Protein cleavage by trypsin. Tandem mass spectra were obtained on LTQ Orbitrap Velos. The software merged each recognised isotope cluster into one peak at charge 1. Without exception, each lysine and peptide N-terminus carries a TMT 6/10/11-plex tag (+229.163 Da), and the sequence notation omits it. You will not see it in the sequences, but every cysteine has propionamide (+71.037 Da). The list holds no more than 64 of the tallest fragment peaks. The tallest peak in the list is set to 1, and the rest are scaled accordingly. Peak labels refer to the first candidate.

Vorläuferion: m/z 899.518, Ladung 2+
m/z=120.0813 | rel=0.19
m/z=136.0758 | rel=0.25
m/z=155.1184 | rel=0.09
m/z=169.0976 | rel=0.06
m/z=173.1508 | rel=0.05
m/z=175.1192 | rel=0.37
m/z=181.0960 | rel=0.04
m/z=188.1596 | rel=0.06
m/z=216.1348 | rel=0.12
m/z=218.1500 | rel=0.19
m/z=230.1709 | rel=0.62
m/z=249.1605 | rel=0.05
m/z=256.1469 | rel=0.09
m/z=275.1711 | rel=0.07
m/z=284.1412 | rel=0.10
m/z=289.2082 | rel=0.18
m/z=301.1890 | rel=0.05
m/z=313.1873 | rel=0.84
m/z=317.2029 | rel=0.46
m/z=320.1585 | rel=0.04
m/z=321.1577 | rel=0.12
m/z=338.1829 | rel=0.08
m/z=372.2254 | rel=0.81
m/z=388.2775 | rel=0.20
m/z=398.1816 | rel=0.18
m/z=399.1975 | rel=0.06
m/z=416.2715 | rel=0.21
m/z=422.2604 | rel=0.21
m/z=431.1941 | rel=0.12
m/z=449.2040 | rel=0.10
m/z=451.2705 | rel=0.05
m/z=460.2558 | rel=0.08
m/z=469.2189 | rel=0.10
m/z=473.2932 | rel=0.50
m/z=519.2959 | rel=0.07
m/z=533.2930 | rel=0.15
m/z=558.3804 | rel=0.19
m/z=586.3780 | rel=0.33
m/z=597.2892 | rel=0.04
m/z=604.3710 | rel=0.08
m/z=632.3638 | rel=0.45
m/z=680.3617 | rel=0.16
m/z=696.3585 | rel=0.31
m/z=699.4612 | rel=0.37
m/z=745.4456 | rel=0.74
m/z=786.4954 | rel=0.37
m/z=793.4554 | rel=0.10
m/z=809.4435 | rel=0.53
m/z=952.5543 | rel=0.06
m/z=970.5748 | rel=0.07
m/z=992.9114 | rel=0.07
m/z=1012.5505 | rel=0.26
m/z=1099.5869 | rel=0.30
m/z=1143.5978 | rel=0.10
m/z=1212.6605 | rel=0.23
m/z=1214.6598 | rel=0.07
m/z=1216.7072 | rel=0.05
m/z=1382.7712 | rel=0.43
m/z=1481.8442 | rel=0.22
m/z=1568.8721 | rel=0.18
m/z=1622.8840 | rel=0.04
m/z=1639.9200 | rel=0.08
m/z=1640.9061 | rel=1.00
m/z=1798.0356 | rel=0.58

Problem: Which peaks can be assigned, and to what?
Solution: imm(Y) at 136.0758, y1+ at 175.1192, whole tag at 230.1709, a1+ at 289.2082, b1+ at 317.2029, y2-NH3+ at 321.1577, y2+ at 338.1829, a2+ at 388.2775, b2+ at 416.2715, internal-PSYT at 449.2040, y3+ at 451.2705, b3+ at 473.2932, a4+ at 558.3804, b4+ at 586.3780, b5+ at 699.4612, b6+ at 786.4954, b8+ at 970.5748, y8+ at 1012.5505, y9+ at 1099.5869, y10+ at 1212.6605, y12+ at 1382.7712, y13+ at 1481.8442, prec+ at 1798.0356

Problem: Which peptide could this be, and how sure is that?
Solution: SVGILSPSYTLLYR
Confidence: 99%

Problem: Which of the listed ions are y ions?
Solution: y1, y2, y3, y8, y9, y10, y12 and y13.

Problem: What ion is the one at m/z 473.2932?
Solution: For m/z 473.2932, the assignment is b3+: the first 3 residues (SVG), charge 1+.

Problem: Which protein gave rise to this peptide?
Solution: DENN domain-containing protein 11 (Dennd11, Q3UHG7), residues 153 to 166.